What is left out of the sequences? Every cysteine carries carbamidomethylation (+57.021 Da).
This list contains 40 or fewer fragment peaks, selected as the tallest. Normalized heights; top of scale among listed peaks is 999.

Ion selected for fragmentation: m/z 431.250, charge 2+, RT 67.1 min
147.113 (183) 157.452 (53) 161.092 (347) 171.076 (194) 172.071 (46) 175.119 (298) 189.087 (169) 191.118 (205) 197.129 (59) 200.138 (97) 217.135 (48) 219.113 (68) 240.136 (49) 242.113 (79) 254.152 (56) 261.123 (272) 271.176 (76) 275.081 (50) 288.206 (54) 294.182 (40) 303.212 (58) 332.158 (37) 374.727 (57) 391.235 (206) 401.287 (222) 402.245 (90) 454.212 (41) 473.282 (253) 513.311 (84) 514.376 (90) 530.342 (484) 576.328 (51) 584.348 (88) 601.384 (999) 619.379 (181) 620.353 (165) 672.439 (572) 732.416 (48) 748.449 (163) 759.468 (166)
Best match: (ac)-AFANLRK - 0.99
Molecular formula: C39H64N12O10; Theoretical neutral mass: 860.4868 Da; Matched intensity: 37%; Bonds covered: 5 of 6; Species: Homo sapiens
Ion assignments:
147.113 (183) [y1] 157.452 (53) [n/a] 161.092 (347) [n/a] 171.076 (194) [n/a] 172.071 (46) [n/a] 175.119 (298) [n/a] 189.087 (169) [n/a] 191.118 (205) [n/a] 197.129 (59) [n/a] 200.138 (97) [n/a] 217.135 (48) [n/a] 219.113 (68) [n/a] 240.136 (49) [n/a] 242.113 (79) [n/a] 254.152 (56) [n/a] 261.123 (272) [b2] 271.176 (76) [n/a] 275.081 (50) [n/a] 288.206 (54) [n/a] 294.182 (40) [n/a] 303.212 (58) [y2] 332.158 (37) [b3] 374.727 (57) [y6 2+] 391.235 (206) [n/a] 401.287 (222) [n/a] 402.245 (90) [n/a] 454.212 (41) [n/a] 473.282 (253) [n/a] 513.311 (84) [y4-NH3] 514.376 (90) [n/a] 530.342 (484) [y4] 576.328 (51) [n/a] 584.348 (88) [y5-NH3] 601.384 (999) [y5] 619.379 (181) [n/a] 620.353 (165) [n/a] 672.439 (572) [n/a] 732.416 (48) [n/a] 748.449 (163) [y6] 759.468 (166) [n/a]

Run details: Organism(s): Homo sapiens. Recorded for this sample: material: primary meningeal cells; extract: tryptic digest, total proteome. Enzyme: trypsin. Recorded on Q Exactive HF.